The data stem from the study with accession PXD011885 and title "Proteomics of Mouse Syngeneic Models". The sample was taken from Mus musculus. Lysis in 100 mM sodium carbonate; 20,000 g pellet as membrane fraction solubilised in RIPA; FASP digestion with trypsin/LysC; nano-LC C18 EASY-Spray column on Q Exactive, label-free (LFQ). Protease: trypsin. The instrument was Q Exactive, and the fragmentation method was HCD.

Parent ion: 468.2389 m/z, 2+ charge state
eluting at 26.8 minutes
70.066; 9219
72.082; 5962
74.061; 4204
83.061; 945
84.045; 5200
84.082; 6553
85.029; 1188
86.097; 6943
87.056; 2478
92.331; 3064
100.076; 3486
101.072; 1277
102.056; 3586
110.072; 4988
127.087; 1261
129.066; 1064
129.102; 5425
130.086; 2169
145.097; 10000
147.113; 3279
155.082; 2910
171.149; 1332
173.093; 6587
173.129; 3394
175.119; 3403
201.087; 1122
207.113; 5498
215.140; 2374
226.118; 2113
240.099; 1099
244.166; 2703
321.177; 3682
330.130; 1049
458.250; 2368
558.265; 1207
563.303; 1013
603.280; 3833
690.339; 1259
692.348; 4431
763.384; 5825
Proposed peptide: ATAEEISSK
Confidence: confident
Alternatives: none in contention
Modifications: none
Monoisotopic mass: 934.4607 Da
Mass error: +2.7 ppm
Cleavages seen: 5 of 8
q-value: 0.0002
Protein: 2,4-dienoyl-CoA reductase [(3E)-enoyl-CoA-producing], mitochondrial (Decr1, Q9CQ62)
Protein positions: 98-106
Taxon: Mus musculus
Observed mass: 934.463 Da
Residues whose order the peaks leave open: A1-T2, E5-I6
Fragment annotation:
70.066; 9219 (?)
72.082; 5962 (?)
74.061; 4204 (imm. T)
83.061; 945 (?)
84.045; 5200 (imm. E-18)
84.082; 6553 (imm. K-17)
85.029; 1188 (?)
86.097; 6943 (imm. L/I)
87.056; 2478 (?)
92.331; 3064 (?)
100.076; 3486 (?)
101.072; 1277 (?)
102.056; 3586 (imm. E)
110.072; 4988 (?)
127.087; 1261 (?)
129.066; 1064 (?)
129.102; 5425 (y1-18)
130.086; 2169 (y1-17)
145.097; 10000 (a2)
147.113; 3279 (y1)
155.082; 2910 (b2-18)
171.149; 1332 (?)
173.093; 6587 (b2)
173.129; 3394 (?)
175.119; 3403 (?)
201.087; 1122 (?)
207.113; 5498 (?)
215.140; 2374 (?)
226.118; 2113 (b3-18)
240.099; 1099 (?)
244.166; 2703 (?)
321.177; 3682 (y3)
330.130; 1049 (internal AEE)
458.250; 2368 (?)
558.265; 1207 (?)
563.303; 1013 (y5)
603.280; 3833 (?)
690.339; 1259 (?)
692.348; 4431 (y6)
763.384; 5825 (y7)